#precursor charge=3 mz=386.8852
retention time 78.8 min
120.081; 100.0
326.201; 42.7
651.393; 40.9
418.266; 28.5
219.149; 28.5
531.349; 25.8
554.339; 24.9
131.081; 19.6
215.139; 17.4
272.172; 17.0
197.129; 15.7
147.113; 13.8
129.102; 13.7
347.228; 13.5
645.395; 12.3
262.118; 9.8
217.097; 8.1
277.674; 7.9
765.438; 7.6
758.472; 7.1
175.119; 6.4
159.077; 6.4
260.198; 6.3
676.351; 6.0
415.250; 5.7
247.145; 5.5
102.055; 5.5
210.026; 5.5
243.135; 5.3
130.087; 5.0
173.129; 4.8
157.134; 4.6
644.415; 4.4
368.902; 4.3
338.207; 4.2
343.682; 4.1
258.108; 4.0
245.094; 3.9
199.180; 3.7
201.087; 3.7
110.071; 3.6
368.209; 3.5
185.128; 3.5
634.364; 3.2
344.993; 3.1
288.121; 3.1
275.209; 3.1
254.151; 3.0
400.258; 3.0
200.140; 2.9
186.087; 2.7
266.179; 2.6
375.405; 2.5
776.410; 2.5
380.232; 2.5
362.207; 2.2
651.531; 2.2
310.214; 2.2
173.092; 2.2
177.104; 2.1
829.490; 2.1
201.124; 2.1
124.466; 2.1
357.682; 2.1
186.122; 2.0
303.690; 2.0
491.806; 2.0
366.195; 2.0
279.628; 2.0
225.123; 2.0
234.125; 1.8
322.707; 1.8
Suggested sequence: FVFNPPK(cam)PR (prob. 75%)
Explained peaks:
120.081: imm F
175.119: y1
219.149: a2
234.125: internal FN-28
247.145: b2
262.118: internal FN
272.172: y2
277.674: y4^2
326.201: y5^2
380.232: internal PPK(cam)
554.339: y4
634.364: y5-17
651.393: y5
765.438: y6

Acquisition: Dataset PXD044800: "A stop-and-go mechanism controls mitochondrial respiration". Organism(s): Saccharomyces cerevisiae. The sample: material: mitochondria. Proteins were cut into peptides with trypsin. Data were collected on Orbitrap Exploris 480.